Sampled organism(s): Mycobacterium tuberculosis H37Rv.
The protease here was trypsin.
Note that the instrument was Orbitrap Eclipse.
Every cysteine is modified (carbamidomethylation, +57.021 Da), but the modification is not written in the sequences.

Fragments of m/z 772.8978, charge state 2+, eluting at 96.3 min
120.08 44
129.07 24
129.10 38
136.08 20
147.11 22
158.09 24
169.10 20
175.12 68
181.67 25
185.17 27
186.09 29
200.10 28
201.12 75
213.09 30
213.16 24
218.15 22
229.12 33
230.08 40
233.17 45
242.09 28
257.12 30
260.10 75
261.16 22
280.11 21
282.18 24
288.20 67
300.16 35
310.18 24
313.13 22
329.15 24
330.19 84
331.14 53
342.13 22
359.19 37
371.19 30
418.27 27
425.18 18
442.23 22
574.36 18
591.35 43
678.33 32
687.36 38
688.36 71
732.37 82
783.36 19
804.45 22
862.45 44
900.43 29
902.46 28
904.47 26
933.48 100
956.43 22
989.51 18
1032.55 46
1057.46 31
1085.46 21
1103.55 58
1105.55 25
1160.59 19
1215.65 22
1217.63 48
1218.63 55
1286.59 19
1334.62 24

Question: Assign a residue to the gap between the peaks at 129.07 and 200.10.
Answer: The gap comes to 71.03. The residue that fits is alanine (A), residue mass 71.04.

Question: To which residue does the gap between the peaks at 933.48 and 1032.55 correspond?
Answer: The spacing comes out at 99.07. That corresponds to valine (V), residue mass 99.07.

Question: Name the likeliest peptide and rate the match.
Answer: AGAQGQVAAITEAAMR
Certainty: 99%

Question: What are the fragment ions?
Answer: 129.07 = b2; 158.09 = y1-NH3; 175.12 = y1; 200.10 = b3; 678.33 = y6; 862.45 = y8; 933.48 = y9; 1032.55 = y10; 1217.63 = y12; 1218.63 = y12 M+1
Probably mixed in: DIAAAVGVEQPAIYK, charge 2, m/z 772.92; its peaks: 147.11 = y1; 229.12 = b2; 300.16 = b3; 310.18 = y2; 371.19 = b4; 442.23 = b5; 591.35 = y5